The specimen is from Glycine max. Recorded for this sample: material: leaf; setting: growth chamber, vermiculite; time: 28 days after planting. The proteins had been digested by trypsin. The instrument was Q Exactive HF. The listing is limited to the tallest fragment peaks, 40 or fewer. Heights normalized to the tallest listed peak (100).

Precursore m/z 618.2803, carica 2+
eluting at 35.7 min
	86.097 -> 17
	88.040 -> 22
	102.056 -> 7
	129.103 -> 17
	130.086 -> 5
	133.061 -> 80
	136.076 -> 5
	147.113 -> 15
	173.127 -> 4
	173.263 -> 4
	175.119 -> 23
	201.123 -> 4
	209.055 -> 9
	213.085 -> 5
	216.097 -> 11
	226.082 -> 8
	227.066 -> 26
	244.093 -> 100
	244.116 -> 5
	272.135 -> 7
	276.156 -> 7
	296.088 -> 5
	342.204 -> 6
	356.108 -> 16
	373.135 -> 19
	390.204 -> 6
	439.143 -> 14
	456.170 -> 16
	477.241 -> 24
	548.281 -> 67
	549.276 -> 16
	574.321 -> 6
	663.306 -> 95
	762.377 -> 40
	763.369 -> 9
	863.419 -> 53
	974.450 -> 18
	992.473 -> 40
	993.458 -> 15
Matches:
#1 DQETVDASTNR (0.99)
Mods: none; Chemical formula: C47H78N16O23; Monoisotopic mass: 1234.5426 Da; Bonds covered: 7 of 10; Order not shown by the fragments: D1-Q2, S8-N10
Labelled peaks:
  175.119 y1
  477.241 y4
  548.281 y5
  663.306 y6
  762.377 y7
  863.419 y8
  992.473 y9
  244.093 b2
  373.135 b3
  272.135 y2-NH3
  974.450 y9-H2O
  226.082 b2-H2O
  227.066 b2-NH3
  356.108 b3-NH3
  456.170 b4-H2O
  88.040 a1
  216.097 a2
  173.127 TV-CO internal
  201.123 TV internal
  102.056 immonium E